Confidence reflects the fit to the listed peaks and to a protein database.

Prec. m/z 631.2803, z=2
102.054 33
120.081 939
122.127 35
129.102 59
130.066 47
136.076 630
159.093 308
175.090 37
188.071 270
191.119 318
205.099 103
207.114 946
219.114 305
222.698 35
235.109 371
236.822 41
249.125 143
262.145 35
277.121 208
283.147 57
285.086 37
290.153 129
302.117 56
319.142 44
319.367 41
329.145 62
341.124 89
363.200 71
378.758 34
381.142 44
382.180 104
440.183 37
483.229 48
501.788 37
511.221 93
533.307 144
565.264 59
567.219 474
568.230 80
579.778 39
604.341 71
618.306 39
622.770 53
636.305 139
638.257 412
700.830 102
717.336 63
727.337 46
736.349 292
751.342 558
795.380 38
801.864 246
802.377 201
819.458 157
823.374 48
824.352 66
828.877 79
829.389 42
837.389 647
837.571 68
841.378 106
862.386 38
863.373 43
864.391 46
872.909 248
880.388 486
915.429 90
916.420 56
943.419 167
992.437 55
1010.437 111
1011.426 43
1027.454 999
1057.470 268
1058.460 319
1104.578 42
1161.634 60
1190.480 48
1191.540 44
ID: AYFEIAPENW with a sodium ion in place of a proton (+21.982 Da) (unlocalised) - highly likely
Source protein: Rubrerythrin (C3Y92_16245, A0A4P6HN74)
Location: 182-191
Peak identities: 205.099 = y1, 319.142 = y2, 567.219 = y4, 638.257 = y5, 751.342 = y6, 880.388 = y7, 1027.454 = y8, 235.109 = b2, 382.180 = b3, 511.221 = b4, 943.419 = b8, 1057.470 = b9, 302.117 = y2-NH3, 1010.437 = y8-NH3, 207.114 = a2, 483.229 = a4, 915.429 = a8, 622.770 = precursor-NH3²⁺, 249.125 = internal FE-CO, 277.121 = internal FE, 440.183 = internal YFE, 102.054 = immonium E, 120.081 = immonium F, 136.076 = immonium Y, 159.093 = immonium W

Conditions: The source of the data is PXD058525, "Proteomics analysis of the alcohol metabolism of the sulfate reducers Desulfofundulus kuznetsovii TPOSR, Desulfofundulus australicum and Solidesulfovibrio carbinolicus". Sample details: material: cells; genotype: wild type; treatment: electron donor: methanol; dose: 20 mM; medium: sulfate basal medium with cobalt and vitamin B12; time: mid-exponential phase. Peptides were produced with trypsin as the protease. Instrument = Orbitrap Exploris 480; fragmentation = HCD.